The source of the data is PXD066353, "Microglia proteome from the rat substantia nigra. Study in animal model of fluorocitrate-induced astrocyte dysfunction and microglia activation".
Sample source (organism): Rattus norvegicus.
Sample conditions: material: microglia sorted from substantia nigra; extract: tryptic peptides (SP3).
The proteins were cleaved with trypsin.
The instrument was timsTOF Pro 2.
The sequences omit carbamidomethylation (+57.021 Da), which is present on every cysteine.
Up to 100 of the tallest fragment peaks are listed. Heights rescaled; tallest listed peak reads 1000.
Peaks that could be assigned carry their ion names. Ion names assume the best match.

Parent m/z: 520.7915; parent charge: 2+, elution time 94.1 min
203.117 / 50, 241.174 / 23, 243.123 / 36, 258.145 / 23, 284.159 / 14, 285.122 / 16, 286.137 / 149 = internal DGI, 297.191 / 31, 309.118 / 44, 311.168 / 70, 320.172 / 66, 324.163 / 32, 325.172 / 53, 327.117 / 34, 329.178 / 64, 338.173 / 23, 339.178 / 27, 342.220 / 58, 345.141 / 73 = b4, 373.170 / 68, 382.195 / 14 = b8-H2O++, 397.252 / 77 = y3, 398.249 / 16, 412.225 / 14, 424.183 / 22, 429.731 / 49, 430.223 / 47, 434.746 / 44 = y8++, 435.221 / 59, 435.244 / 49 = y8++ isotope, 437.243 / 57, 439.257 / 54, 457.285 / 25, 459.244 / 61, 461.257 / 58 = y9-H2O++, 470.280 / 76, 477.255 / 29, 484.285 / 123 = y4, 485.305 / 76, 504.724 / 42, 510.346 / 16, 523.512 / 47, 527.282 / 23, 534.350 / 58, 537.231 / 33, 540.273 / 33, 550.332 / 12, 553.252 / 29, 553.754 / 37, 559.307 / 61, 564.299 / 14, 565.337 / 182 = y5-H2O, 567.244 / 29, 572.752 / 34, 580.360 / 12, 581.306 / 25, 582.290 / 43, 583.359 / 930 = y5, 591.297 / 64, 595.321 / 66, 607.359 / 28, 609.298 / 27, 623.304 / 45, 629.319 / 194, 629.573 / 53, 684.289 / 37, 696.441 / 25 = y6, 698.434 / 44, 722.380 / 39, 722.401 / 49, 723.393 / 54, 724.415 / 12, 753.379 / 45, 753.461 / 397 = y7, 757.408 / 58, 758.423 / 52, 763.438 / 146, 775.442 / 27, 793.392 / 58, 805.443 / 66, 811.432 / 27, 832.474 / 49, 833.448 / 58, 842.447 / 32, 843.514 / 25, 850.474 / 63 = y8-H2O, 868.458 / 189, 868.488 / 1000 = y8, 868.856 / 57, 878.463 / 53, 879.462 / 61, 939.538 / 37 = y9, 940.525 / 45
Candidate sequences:
1. TADGIVSHLK (0.99)
Chemical formula: C45H77N13O15 | Monoisotopic mass: 1039.5662 Da | Intensity explained: 47% | Source protein: Protein disulfide-isomerase A3 (Pdia3, P11598) | Protein's organism: Rattus norvegicus | Order not shown by the fragments: H8-K10